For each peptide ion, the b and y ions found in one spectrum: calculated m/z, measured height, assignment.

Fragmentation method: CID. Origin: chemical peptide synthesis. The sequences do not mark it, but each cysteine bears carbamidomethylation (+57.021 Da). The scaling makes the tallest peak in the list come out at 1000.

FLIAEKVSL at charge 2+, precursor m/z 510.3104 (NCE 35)
759.461,1000 y7
646.377,620 y6
261.160,530 b2
575.340,200 y5
374.244,170 b3
801.487,150 b7
380.234,140 y7^2
219.134,90 y2
445.281,90 b4
446.297,80 y4
888.519,80 b8
574.324,40 b5
444.763,20 b8^2
702.419,20 b6
872.545,20 y8

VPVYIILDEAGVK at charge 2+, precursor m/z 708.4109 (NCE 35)
844.477,1000 y8
658.877,810 y12^2
1120.625,690 y10
957.562,640 y9
731.393,570 y7
618.309,460 y6
572.344,300 b5
1219.693,280 y11
685.428,270 b6
503.282,170 y5
459.260,150 b4
798.512,140 b7
913.539,100 b8
374.240,90 y4
296.197,70 b3
1170.641,60 b11
303.203,50 y3
1042.582,50 b9
1269.709,50 b12
1113.619,40 b10
1316.746,40 y12
610.350,20 y11^2
560.816,10 y10^2

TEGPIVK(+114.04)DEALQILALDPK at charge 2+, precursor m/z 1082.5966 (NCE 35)
967.552,1000 y17^2
1325.731,640 y12
1567.869,530 y13
1921.028,530 b17
939.041,310 y16^2
839.462,240 b7
1210.704,230 y11
543.314,220 y5
1806.001,210 b16
1666.937,200 y14
656.398,180 y6
1010.624,160 y9
769.482,150 y7
897.540,150 y8
1508.796,150 b13
1621.880,130 b14
954.489,120 b8
1267.653,120 b11
961.017,110 b17^2
597.324,100 b6
833.972,100 y14^2
1395.711,90 b12
1692.917,90 b15
1154.569,80 b10
359.193,70 y3
472.277,60 y4
498.256,50 b5
784.438,50 y13^2
903.504,40 b16^2
754.901,30 b13^2
846.962,30 b15^2
1032.073,30 y18^2
811.443,20 b14^2
890.514,20 y15^2
1009.544,20 b18^2
505.816,10 y9^2
542.269,10 b9^2
577.788,10 b10^2
698.359,10 b12^2

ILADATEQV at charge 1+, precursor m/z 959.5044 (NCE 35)
842.425,1000 b8
714.367,550 b7
733.336,210 y7
585.324,150 b6
662.299,100 y6
484.277,80 b5
476.235,70 y4
547.272,60 y5
413.239,40 b4
375.187,20 y3
846.420,10 y8

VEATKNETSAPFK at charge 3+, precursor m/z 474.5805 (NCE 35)
549.303,1000 y5
437.219,880 b8^2
386.695,870 b7^2
650.351,730 y6
391.234,410 y3
638.314,390 b12^2
325.679,320 y6^2
643.341,250 b6
529.298,240 b5
772.384,240 b7
447.222,210 y8^2
516.254,160 b10^2
229.118,120 b2
401.203,100 b4
511.269,100 y9^2
275.155,90 y5^2
390.200,90 y7^2
561.793,80 y10^2
597.312,80 y11^2
779.393,80 y7
661.833,70 y12^2
294.181,60 y2
147.113,50 y1
300.155,40 b3
480.735,40 b9^2
231.639,30 y4^2
322.174,30 b6^2
564.780,30 b11^2
265.153,20 b5^2
873.431,20 b8
196.121,10 y3^2

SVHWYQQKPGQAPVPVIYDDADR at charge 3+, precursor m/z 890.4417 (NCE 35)
1063.505,1000 y9
1173.579,817 y20^2
803.910,718 b14^2
1080.540,718 y19^2
1259.627,690 y11
705.849,380 b12^2
870.949,296 y16^2
929.426,268 b7
806.902,240 y15^2
324.167,225 b3
754.300,211 y6
1057.521,211 b8
1155.071,197 b20^2
510.246,183 b4
867.384,183 y7
532.256,169 y9^2
801.368,155 b6
999.008,155 y18^2
673.309,141 b5
1330.664,127 y12
1097.558,113 b19^2
1248.103,113 b22^2
476.210,99 y4
958.513,99 b17^2
1410.691,99 b12
670.331,85 b11^2
1612.797,85 y15
361.183,70 y3
1242.109,70 y21^2
591.237,56 y5
630.317,56 y11^2
934.979,56 y17^2
966.453,56 y8
1162.574,56 y10
1606.812,56 b14
665.836,42 y12^2
901.970,42 b16^2
1339.654,42 b11
465.217,28 b7^2
577.791,28 b9^2
758.376,28 y14^2
852.436,28 b15^2
1211.596,28 b10
483.730,14 y8^2
606.301,14 b10^2
1040.044,14 b18^2
1515.744,14 y14

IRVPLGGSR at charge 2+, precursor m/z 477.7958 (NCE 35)
586.331,1000 y6
685.399,830 y7
270.192,350 b2
780.473,180 b8
369.261,150 b3
579.398,150 b5
693.441,120 b7
376.194,110 y4
421.254,110 y8^2
175.119,100 y1
636.419,100 b6
293.669,60 y6^2
489.278,50 y5
245.143,30 y5^2
343.203,30 y7^2
319.172,20 y3
466.314,20 b4
262.151,10 y2